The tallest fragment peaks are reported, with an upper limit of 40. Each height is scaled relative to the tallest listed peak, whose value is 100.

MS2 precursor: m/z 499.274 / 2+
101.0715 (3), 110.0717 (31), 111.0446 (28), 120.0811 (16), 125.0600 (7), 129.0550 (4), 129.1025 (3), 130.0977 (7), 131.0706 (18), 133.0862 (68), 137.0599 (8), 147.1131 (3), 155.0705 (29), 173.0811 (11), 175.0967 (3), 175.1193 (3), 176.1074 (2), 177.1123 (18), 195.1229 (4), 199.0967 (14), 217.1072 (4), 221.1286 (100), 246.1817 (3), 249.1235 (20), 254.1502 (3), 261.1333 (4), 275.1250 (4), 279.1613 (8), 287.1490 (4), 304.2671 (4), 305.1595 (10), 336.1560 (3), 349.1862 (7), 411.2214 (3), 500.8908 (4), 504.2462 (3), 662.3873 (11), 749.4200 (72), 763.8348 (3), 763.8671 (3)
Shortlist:
1. TFSYPGVVK (prob. 0.95)
Modified residues: none
Matched intensity: 43%
Protein's organism: Homo sapiens
Neutral mass: 996.533 Da
Annotation:
- F immonium, 120.0811
- y(1)-H2O, 129.1025
- y(1), 147.1131
- a(2), 221.1286
- y(2), 246.1817
- b(2), 249.1235
- int(PGV), 254.1502
- b(3), 336.1560
- y(6), 662.3873
- y(7), 749.4200

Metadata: The sample was prepared from Homo sapiens. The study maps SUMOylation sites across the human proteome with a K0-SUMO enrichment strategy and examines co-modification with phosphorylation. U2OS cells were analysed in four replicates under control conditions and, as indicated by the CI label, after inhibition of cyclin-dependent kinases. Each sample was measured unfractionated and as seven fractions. The sample: strain: U2OS; material: cells; extract: SUMO-modified peptides enriched; method: Q Exactive HF, fractionated; fraction: fraction 4. The protease used was trypsin. Precursors were fragmented using HCD.